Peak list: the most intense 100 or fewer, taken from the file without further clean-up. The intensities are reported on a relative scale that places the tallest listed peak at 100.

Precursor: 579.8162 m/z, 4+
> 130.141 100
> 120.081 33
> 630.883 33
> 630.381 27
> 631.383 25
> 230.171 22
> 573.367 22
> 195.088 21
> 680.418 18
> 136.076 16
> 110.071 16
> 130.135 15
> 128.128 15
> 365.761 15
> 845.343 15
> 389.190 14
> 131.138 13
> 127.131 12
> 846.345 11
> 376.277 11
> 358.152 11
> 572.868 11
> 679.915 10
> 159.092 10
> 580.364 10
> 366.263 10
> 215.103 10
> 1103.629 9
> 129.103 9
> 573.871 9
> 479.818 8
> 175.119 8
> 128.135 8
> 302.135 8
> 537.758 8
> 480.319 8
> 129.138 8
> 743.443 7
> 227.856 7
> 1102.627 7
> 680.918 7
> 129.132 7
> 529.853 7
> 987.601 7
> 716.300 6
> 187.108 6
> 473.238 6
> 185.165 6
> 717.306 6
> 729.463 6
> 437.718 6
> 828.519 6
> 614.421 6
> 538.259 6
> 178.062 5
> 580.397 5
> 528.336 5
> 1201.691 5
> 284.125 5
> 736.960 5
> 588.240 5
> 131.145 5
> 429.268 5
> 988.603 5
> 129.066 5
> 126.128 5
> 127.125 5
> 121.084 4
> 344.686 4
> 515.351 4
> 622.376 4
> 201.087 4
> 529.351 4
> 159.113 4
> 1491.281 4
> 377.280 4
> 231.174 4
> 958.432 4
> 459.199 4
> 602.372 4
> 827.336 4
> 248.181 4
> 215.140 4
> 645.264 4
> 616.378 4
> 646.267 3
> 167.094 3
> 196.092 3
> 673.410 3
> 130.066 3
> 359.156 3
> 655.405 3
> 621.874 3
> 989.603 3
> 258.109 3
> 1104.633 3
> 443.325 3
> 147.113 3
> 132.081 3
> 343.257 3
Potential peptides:
#1 GHYTEGAELVDSVLDVVRK[+229.1629] (0.99)
Mods: a TMT 6/10/11-plex tag on K19
Chemical formula: C99[13C]4H167N26[15N]O33
Mass error: +1.4 ppm
Cleavages seen: 14 of 18
Residues the ladder does not order: G1-H2, L14-D15, V16-R18
Peak labels:
  376.277 y1
  365.761 y4++
  479.818 y6++
  529.351 y7++
  572.868 y8++
  630.381 y9++
  679.915 y10++
  195.088 b2
  358.152 b3
  459.199 b4
  588.240 b5
  645.264 b6
  716.300 b7
  845.343 b8
  958.432 b9
  515.351 y2-NH3
  614.421 y3-NH3
  828.519 y5-NH3
  621.874 y9-NH3++
  827.336 b8-H2O
  167.094 a2
  258.109 EGA internal
  284.125 VDS-H2O internal
  302.135 VDS internal
  359.156 TEGA internal
  110.071 immonium H
  136.076 immonium Y
  230.171 intact tag
  126.128 reporter
  127.125 reporter
  127.131 reporter
  128.128 reporter
  128.135 reporter
  129.132 reporter
  129.138 reporter
  130.135 reporter
  130.141 reporter
  131.138 reporter
  131.145 reporter
  196.092 b2 M+1
  231.174 intact tag M+1
  366.263 y4++ M+1
  377.280 y1 M+1
  480.319 y6++ M+1
  622.376 y9-NH3++ M+1
  630.883 y9++ M+1
  631.383 y9++ M+2
  846.345 b8 M+1

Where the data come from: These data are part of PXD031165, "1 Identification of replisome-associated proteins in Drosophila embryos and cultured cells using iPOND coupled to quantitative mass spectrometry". This one is from Drosophila melanogaster. Recorded for this sample: extract: iPOND streptavidin pull-down of EdU-labelled nascent chromatin; multiplexed conditions: EdU pulse and thymidine chase replicates. Proteins were digested with trypsin. MS/MS fragmentation: HCD.